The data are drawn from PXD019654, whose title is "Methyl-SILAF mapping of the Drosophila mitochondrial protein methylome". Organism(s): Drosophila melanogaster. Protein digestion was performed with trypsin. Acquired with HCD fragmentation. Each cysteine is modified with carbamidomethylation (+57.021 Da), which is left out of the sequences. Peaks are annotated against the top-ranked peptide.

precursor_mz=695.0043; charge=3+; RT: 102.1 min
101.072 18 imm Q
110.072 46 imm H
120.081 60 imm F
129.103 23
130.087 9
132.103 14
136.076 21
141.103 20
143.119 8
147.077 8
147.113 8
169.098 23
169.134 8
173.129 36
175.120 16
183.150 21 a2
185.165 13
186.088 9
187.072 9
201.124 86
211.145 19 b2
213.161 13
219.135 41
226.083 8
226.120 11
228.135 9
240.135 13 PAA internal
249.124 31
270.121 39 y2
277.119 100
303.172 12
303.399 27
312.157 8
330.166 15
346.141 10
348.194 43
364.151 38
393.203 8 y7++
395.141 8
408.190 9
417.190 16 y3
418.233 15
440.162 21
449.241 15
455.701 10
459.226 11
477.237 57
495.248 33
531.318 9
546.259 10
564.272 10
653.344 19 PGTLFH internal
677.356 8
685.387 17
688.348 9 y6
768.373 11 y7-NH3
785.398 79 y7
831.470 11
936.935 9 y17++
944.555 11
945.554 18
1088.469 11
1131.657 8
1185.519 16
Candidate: LPAATSTHEDFQPGTLFHN (confidence 85%); alternatively anything else (confidence 15%)
PTMs: none | Theoretical neutral mass: 2081.9807 Da | Explained intensity: 27% | Bonds covered: 5 of 18 | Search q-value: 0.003 | Protein: Probable 2-oxoadipate dehydrogenase complex component E1 homolog (Oadh, Q9VA02) | Position in protein: 773-791 | Taxon: Drosophila melanogaster | Neutral mass: 2081.991 Da | Specificity: one end was not made by the enzyme | Stretches of unproven order: L1-P2, A3-Q12, G14-L16, H18-N19